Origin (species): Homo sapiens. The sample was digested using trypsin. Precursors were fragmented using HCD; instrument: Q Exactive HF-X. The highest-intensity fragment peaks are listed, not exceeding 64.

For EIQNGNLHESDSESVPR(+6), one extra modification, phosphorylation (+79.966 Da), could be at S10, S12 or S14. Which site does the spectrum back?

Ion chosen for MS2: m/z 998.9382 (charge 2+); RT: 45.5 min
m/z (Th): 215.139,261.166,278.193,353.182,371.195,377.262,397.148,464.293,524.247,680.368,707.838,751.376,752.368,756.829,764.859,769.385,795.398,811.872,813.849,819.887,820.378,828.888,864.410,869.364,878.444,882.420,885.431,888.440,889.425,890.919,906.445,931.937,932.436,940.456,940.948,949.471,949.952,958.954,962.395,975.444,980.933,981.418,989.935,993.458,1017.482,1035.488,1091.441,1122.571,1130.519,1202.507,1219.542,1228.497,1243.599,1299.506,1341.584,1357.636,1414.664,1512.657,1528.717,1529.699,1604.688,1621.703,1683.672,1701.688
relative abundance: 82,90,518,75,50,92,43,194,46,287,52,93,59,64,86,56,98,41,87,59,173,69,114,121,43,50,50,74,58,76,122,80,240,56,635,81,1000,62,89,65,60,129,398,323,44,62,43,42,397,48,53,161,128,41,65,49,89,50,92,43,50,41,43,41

Localized to S10: EIQNGNLHES(ph)DSESVPR(+6). ion(s): y6 at 680.368 and y7 at 795.398 | fits: S10 | does not fit: S12. Supporting ion data: y4 at 464.293, y6 at 680.368 and y7 at 795.398. Fit: S10, not S14.

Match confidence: 0.99
Assignments: 278.193 y2 | 377.262 y3 | 464.293 y4 | 680.368 y6 | 795.398 y7 | 962.395 y8 | 1091.441 y9 | 1228.497 y10 | 1341.584 y11 | 1512.657 y13 | 756.829 y13(2+) | 813.849 y14(2+) | 371.195 b3 | 769.385 b7 | 906.445 b8 | 1035.488 b9 | 261.166 y2-17 | 864.410 y8-98 | 993.458 y9-98 | 1130.519 y10-98 | 1243.599 y11-98 | 1357.636 y12-98 | 1414.664 y13-98 | 707.838 y13-98(2+) | 1528.717 y14-98 | 764.859 y14-98(2+) | 828.888 y15-98(2+) | 869.364 y15-17(2+) | 885.431 y16-98(2+) | 353.182 b3-18 | 524.247 b5-18 | 751.376 b7-18 | 752.368 b7-17 | 888.440 b8-18 | 889.425 b8-17 | 1017.482 b9-18 | 1219.542 b11-98 | 1299.506 b11-18 | 1621.703 b15-98 | 1701.688 b15-18 | 215.139 a2 | 949.952 precursor-98(2+) | 989.935 precursor-18(2+)